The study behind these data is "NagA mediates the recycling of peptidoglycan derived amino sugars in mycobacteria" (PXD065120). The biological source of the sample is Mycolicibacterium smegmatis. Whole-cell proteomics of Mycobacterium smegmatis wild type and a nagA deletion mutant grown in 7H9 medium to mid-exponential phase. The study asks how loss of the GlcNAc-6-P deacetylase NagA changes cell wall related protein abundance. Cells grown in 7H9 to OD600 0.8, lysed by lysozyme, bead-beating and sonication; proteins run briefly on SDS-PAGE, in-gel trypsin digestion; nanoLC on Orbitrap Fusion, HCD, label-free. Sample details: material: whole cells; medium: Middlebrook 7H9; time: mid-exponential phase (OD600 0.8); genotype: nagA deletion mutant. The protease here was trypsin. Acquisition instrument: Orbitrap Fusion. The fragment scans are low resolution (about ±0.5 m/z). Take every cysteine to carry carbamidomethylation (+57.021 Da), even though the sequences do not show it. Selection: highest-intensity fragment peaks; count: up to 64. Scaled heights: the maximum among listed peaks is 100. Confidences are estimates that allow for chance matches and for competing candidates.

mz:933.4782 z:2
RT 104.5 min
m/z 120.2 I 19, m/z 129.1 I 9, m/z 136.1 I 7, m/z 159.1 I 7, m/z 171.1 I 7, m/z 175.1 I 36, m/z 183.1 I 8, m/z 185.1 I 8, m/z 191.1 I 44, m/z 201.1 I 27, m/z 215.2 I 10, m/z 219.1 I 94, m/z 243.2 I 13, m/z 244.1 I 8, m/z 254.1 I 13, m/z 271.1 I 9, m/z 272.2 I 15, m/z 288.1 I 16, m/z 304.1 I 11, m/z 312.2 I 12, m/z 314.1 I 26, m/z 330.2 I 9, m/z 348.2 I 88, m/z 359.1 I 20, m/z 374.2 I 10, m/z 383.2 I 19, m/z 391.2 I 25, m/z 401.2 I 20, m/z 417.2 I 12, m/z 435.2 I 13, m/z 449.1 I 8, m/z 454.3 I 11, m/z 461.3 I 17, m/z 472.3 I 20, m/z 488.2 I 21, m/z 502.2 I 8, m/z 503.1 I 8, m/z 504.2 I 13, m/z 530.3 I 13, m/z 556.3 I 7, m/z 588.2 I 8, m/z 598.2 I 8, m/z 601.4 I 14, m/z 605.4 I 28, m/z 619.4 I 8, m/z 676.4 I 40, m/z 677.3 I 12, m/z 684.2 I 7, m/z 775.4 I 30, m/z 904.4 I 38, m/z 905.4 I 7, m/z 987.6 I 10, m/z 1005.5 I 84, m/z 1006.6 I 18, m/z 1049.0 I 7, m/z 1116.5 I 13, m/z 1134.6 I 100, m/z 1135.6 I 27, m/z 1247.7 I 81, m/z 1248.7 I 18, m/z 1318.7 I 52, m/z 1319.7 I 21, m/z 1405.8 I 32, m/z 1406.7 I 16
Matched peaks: [(1134.6, "y10"), (219.1, "b2"), (348.2, "b3"), (1005.5, "y9"), (1247.7, "y11"), (1318.7, "y12"), (191.1, "a2"), (676.4, "y6"), (904.4, "y8"), (175.1, "y1"), (1405.8, "y13"), (775.4, "y7"), (605.4, "y5"), (201.1, "b2-H2O"), (1135.6, "y10 13C"), (391.2, "y3"), (1319.7, "y12 13C"), (1006.6, "y9 13C"), (1248.7, "y11 13C"), (461.3, "b4"), (1406.7, "y13 13C"), (601.4, "b6-H2O"), (530.3, "b5-H2O"), (504.2, "y4"), (1116.5, "y10-H2O"), (677.3, "y6 13C"), (304.1, "y2"), (374.2, "y3-NH3"), (987.6, "y9-H2O"), (330.2, "b3-H2O"), (619.4, "b6"), (905.4, "y8 13C")]
Call: FAELSALETEVATLSER
ID confidence: confident
Next best: none
Molecular formula: C81H132N20O30
Share of listed intensity explained: 73%
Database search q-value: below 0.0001
Taxon: Mycolicibacterium smegmatis
Observed mass: 1864.942 Da
Stretches of unproven order: F1-A2